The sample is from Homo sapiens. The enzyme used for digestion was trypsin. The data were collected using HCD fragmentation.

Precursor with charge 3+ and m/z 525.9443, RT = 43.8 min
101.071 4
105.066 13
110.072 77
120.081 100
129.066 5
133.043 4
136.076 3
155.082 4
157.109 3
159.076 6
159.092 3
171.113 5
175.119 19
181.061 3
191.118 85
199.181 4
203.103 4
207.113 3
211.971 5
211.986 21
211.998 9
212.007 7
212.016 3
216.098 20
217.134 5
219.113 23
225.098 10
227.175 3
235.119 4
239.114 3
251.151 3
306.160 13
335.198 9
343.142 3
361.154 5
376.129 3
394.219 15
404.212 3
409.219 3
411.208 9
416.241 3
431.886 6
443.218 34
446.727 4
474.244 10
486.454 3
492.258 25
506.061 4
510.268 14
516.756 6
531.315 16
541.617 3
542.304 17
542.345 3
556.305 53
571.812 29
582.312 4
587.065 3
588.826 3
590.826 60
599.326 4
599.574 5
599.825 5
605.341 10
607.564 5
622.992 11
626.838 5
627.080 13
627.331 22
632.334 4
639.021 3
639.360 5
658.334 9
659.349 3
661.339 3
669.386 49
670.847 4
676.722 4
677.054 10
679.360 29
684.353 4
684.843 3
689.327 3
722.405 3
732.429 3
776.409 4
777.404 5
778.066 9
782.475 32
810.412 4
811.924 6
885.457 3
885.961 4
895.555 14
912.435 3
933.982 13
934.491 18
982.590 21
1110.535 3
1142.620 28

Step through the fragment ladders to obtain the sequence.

The 3+ precursor at m/z 525.9443 corresponds to a neutral mass of 1574.811 Da.

The y ions, taken from the C-terminus, build up from water plus a proton (19.018):
y1 175.119: +156.101 = R
y2 306.160: +131.041 = M
y3 443.218: +137.058 = H
y4 556.305: +113.087 = L/I
y5 669.386: +113.081 = L/I
y6 782.475: +113.089 = L/I
y7 895.555: +113.080 = L/I
y8 982.590: +87.035 = S
y9 1142.620: +160.030 = C(+57.02)
Gap from the last y ion to MH+: 433.20 = a gap that this step does not resolve

These singly charged ions give only part of the sequence: [gap 433.20]C(cam)SLLLLHMR. L is written for L/I.

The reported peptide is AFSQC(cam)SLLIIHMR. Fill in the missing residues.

Gap 433.20 -> AFSQ (433.196)
The whole peptide comes to 1574.806 Da, against 1574.811 measured.

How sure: 0.99
Peak annotations: 120.081 [immonium F] | 191.118 [a2+] | 110.072 [immonium H] | 556.305 [y4+] | 669.386 [y5+] | 443.218 [y3+] | 782.475 [y6+] | 679.360 [y11++] | 571.812 [y9++] | 1142.620 [y9+] | 219.113 [b2+] | 982.590 [y8+] | 216.098 [int. SQ] | 175.119 [y1+] | 895.555 [y7+] | 306.160 [y2+] | 335.198 [y5++] | 361.154 [int. C(cam)SL] | 626.838 [b11-H2O++] | 101.071 [immonium Q] | 670.847 [y11-NH3++] | 133.043 [immonium C(cam)] | 199.181 [int. LL-CO] | 376.129 [int. SQC(cam)] | 343.142 [int. C(cam)SL-H2O] | 251.151 [int. IH] | 227.175 [int. LL] | 157.109 [y1-H2O+]